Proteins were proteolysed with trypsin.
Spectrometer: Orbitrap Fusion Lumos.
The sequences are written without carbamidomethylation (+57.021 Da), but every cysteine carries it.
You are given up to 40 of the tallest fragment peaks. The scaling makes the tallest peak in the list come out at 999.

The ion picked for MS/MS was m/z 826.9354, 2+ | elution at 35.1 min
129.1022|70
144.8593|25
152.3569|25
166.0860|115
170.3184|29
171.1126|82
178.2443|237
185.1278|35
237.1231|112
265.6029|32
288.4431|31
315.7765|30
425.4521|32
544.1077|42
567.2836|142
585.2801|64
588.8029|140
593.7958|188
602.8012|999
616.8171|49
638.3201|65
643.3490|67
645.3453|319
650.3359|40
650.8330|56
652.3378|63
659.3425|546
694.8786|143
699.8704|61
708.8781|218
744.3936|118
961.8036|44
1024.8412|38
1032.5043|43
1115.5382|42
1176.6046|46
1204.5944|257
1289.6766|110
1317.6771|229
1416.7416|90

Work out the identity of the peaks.
ion	m/z
y1	166.0860
y2	237.1231
b5	643.3490
b8	1032.5043
b9^2	567.2836
b10	1204.5944
b10^2	602.8012
b11	1317.6771
b11^2	659.3425
b12	1416.7416
b12^2	708.8781
b13^2	744.3936
b9-18	1115.5382
b10-18^2	593.7958
b11-18^2	650.3359
b11-17^2	650.8330
b12-18^2	699.8704
a10	1176.6046
a11	1289.6766
internal VA	171.1126
internal AI	185.1278

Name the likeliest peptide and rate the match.
KQETRPYETAIVAF (very strong, 99%)

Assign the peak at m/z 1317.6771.
It is b11 at m/z 1317.6771: the first 11 residues (KQETRPYETAI), charge 1+.

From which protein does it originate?
Exo-alpha-sialidase (PIOMA14_I_1239, A0A0S3UJS5), residues 34 to 47; number of other genes with the same peptide: 10.

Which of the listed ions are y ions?
y1 and y2.

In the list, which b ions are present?
b5, b8, b9, b10, b11, b12 and b13.